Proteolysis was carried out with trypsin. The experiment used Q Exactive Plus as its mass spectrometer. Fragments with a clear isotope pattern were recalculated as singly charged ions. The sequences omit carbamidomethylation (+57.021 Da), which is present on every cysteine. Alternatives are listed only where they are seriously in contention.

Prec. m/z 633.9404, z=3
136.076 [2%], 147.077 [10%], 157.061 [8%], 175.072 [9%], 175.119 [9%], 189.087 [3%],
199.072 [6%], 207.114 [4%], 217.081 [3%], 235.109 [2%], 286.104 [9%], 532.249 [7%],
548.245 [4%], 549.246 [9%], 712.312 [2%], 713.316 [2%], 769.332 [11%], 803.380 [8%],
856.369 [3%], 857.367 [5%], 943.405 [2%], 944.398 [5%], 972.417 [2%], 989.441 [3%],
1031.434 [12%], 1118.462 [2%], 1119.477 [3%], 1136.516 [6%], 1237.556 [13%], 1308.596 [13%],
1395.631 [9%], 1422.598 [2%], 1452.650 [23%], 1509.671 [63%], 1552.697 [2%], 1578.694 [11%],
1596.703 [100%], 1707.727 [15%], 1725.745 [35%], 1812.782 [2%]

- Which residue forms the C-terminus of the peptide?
  Arginine (R)

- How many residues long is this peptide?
  Residues: 19.

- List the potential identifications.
    SSESGGSATFADRDANGDR: secure, 99%

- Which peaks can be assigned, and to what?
  a2 (147.077); b2-18 (157.061); b2 (175.072); y1 (175.119); internal-SE-28 (189.087); internal-SE-18 (199.072); internal-SE (217.081); b3-18 (286.104); y5 (532.249); y7 (803.380); y9-17 (972.417); y9 (989.441); y10-17 (1119.477); y10 (1136.516); y11 (1237.556); y12 (1308.596); y13 (1395.631); y14 (1452.650); y15 (1509.671); y16-18 (1578.694); y16 (1596.703); y18 (1812.782)

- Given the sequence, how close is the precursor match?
  The theoretical value, m/z 633.9403, yields a relative error of +0.2 ppm.

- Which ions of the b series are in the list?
  b2.

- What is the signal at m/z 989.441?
  m/z 989.441 is y9: the last 9 residues (ADRDANGDR), charge 1+.

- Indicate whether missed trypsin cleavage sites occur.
  The sequence shows 1: after R13.